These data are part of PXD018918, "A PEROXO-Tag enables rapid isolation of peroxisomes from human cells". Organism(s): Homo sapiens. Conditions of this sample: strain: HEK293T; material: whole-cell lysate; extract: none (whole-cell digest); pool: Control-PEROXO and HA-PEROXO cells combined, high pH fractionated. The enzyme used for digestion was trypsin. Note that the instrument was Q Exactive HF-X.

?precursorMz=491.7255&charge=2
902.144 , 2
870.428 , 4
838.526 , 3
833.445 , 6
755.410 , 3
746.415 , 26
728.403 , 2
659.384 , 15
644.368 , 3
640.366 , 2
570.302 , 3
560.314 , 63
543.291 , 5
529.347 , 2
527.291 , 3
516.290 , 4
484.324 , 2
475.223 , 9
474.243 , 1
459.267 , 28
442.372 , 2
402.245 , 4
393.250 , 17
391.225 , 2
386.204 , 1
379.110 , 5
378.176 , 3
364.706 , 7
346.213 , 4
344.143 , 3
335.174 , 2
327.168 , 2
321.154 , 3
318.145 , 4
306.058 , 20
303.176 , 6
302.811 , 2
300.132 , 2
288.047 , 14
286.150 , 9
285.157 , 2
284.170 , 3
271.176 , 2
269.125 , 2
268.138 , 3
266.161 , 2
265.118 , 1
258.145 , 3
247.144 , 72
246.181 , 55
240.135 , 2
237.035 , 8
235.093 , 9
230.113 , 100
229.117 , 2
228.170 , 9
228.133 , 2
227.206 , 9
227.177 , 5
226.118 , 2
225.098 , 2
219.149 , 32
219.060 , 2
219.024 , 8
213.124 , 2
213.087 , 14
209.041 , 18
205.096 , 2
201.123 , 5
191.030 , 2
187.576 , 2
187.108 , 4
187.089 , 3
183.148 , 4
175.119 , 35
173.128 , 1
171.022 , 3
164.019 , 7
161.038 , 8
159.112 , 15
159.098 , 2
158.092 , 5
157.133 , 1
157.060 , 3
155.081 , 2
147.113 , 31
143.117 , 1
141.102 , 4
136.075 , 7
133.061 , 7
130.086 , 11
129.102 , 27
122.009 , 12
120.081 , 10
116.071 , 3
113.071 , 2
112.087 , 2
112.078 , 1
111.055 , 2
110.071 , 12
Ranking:
#1 C(mmts)SSVTGVQR, probability 0.99
Theoretical neutral mass: 981.4372 Da
Mass error: -0.8 ppm
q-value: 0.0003
Protein's organism: Homo sapiens
Ions assigned: y5+ (560.314); y1+ (175.119); y4+ (459.267); y7+ (746.415); b3-H2O+ (306.058); a2+ (209.041); y6+ (659.384); a1+ (122.009); y2-NH3+ (286.150); b2-H2O+ (219.024); b2+ (237.035); y7-H2O++ (364.706); y2+ (303.176); y8+ (833.445); y1-NH3+ (158.092); y5-NH3+ (543.291); y3+ (402.245); int(VTG) (258.145); y7-H2O+ (728.403); R-NH3 immonium (112.087); int(VTG-H2O) (240.135); int(GVQ) (285.157); int(TGVQ) (386.204)